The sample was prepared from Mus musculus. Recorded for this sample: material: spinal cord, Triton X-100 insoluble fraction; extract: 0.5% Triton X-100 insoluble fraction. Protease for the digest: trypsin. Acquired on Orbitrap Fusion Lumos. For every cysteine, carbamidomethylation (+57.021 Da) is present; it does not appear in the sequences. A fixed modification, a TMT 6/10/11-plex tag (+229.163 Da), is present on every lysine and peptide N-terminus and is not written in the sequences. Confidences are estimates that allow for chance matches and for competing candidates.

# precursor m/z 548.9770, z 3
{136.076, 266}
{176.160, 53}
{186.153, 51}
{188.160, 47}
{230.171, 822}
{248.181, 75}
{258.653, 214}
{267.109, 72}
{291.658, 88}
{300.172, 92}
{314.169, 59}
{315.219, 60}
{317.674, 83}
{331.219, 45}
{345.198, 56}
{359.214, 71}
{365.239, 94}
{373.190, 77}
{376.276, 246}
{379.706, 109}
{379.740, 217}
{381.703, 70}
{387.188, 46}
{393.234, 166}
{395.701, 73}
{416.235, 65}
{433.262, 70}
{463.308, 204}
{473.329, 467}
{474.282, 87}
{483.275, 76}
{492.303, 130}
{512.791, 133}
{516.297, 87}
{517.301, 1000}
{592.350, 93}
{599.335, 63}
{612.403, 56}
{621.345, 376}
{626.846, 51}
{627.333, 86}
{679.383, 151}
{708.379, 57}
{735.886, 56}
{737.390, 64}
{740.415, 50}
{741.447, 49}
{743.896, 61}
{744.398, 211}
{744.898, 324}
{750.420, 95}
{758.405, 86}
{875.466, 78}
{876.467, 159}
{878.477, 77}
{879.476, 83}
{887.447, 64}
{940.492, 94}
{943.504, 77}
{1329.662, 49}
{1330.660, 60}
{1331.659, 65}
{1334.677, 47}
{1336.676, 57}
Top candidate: YVEHEERPK (99%)
Monoisotopic mass: 1643.9037 Da
Explained intensity: 40%
Taxon: Mus musculus
Order not fixed by the main ion series: none
Fragment assignments: 136.076 [Imm-Y], 230.171 [cleaved tag], 315.219 [y3²⁺], 365.239 [a1], 376.276 [y1], 379.706 [b4²⁺], 379.740 [y4²⁺], 393.234 [b1], 473.329 [y2], 492.303 [b2], 512.791 [y6²⁺], 612.403 [y3-NH3], 621.345 [b3], 626.846 [y8²⁺], 741.447 [y4-NH3], 758.405 [b4], 887.447 [b5]